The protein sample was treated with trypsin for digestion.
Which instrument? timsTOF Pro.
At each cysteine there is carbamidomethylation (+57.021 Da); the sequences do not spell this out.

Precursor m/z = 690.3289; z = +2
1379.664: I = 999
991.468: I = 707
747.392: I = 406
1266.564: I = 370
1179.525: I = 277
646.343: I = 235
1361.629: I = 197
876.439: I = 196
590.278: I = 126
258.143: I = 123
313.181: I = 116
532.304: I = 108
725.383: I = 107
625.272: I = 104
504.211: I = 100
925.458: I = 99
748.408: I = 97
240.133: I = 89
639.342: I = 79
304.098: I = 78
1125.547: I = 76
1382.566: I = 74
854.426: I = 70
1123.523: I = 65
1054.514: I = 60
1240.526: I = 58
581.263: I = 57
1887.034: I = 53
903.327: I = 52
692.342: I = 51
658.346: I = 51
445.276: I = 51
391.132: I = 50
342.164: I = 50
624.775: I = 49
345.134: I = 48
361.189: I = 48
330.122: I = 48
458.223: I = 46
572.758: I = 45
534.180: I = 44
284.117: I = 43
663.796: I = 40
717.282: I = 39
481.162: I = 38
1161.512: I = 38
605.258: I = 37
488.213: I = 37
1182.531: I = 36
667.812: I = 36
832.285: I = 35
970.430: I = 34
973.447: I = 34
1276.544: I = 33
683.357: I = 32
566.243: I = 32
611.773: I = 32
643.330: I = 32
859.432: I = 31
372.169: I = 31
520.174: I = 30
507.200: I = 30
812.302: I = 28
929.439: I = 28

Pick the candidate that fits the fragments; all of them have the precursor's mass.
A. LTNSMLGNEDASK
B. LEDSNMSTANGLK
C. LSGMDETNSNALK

Select C (LSGMDETNSNALK).

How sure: 0.99
Peak labels: 240.13 -> b(3)-H2O, 258.14 -> b(3), 445.28 -> y(4), 504.21 -> b(5), 532.30 -> y(5), 581.26 -> y(11)-H2O++, 590.28 -> y(11)++, 624.78 -> y(12)-H2O++, 625.27 -> y(12)-NH3++, 646.34 -> y(6), 747.39 -> y(7), 859.43 -> y(8)-NH3, 876.44 -> y(8), 973.45 -> y(9)-H2O, 991.47 -> y(9), 1161.51 -> y(11)-H2O, 1179.53 -> y(11), 1266.56 -> y(12)